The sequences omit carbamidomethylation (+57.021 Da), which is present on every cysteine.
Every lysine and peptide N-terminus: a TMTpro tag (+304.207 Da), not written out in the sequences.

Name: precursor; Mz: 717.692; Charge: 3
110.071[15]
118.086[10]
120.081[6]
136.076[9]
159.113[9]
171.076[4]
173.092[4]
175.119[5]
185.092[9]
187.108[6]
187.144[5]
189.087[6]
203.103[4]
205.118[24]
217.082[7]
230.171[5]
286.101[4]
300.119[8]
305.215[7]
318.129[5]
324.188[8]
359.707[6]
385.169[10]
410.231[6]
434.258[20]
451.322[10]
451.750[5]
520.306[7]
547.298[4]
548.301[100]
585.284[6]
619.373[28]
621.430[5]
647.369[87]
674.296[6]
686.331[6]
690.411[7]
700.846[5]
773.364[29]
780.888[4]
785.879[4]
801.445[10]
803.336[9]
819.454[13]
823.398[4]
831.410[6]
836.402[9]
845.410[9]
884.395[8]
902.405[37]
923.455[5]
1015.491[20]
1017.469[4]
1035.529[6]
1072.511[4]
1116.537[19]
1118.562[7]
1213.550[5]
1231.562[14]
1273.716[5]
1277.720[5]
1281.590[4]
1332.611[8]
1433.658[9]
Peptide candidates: none found
Precursor neutral mass: 2150.054 Da

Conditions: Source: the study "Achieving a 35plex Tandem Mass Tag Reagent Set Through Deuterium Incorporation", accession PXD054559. Source species: Homo sapiens. Experimental condition: material: cells. Protease for the digest: trypsin. Note that fragmentation was by HCD.